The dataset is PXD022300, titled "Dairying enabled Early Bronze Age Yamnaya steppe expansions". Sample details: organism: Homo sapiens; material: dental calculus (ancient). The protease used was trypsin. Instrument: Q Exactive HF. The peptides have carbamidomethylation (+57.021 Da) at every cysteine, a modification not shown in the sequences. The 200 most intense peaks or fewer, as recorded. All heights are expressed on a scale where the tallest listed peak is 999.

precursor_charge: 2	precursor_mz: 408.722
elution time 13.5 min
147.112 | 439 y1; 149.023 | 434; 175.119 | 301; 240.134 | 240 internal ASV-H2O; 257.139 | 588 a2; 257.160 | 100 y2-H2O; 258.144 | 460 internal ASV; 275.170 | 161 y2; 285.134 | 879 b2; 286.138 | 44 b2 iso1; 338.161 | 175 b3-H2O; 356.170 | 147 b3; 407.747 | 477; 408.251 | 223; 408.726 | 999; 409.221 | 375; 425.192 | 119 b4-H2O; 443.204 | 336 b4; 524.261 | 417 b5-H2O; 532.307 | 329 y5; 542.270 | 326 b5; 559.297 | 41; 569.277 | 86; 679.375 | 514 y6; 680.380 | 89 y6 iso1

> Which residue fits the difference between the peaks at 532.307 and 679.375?
A gap of 147.068 fits phenylalanine (F), residue mass 147.068.

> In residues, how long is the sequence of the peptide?
Peptide length = 7 residues.

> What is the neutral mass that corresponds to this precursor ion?
Evaluating 2 × (m/z − 1.00728) gives 815.429 Da.

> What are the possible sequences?
HFASVQK
Reliability: 0.99
Alternatives: none close

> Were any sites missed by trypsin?
Zero missed sites.

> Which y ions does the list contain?
y1, y2, y5 and y6.

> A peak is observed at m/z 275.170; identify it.
m/z 275.170 = y2; the last 2 residues (QK), charge 1+.